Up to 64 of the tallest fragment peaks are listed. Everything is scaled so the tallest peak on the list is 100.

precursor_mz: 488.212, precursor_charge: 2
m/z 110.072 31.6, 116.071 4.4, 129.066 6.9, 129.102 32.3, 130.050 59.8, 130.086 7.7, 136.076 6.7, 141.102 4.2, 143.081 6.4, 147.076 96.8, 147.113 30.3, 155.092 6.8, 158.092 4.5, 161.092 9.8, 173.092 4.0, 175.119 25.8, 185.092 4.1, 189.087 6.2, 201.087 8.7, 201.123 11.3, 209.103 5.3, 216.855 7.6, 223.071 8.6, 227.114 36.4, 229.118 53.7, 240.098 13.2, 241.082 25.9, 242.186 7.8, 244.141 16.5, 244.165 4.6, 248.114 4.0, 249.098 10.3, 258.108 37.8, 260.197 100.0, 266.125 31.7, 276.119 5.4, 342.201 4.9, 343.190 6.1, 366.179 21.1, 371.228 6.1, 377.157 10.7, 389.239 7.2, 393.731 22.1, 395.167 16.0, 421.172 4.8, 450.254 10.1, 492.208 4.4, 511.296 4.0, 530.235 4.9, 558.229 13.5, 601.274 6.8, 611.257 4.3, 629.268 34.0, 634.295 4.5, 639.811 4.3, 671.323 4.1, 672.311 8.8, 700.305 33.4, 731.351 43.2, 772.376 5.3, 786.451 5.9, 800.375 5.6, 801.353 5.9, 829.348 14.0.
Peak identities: 147.08 = y1 +Q, 276.12 = y2 +E, 266.13 = b2 +HQ, 395.17 = b3 +E, 558.23 = b4 +Y, 629.27 = b5 +A, 700.31 = b6 +A, 829.35 = b7 +E, 129.07 = y1-H2O, 130.05 = y1-NH3, 258.11 = y2-H2O, 248.11 = b2-H2O, 249.10 = b2-NH3, 377.16 = b3-H2O, 611.26 = b5-H2O, 530.24 = a4, 601.27 = a5, 672.31 = a6, 801.35 = a7, 421.17 = internal QEY, 492.21 = internal QEYA, 110.07 = imm. H, 136.08 = imm. Y
Leading candidate: HQEYAAEQ
Certainty: near certain
Molecular formula: C41H58N12O16; Theoretical neutral mass: 974.4094 Da; Share of listed intensity explained: 43%; Peptide ends: one end was not made by the enzyme; Stretches of unproven order: H1-Q2

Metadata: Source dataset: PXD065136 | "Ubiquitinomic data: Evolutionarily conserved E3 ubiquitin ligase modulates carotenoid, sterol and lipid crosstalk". The sample is from Phaffia rhodozyma. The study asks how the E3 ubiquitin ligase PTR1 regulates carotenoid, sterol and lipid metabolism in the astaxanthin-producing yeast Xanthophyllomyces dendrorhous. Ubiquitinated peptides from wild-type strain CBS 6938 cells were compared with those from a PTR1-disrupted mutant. Sample details: strain: CBS 6938; genotype: wild type; material: cells; time: 12 h culture; extract: K-ε-GG ubiquitin remnant peptide enrichment. Digested with trypsin. Instrument: Q Exactive HF-X, HCD.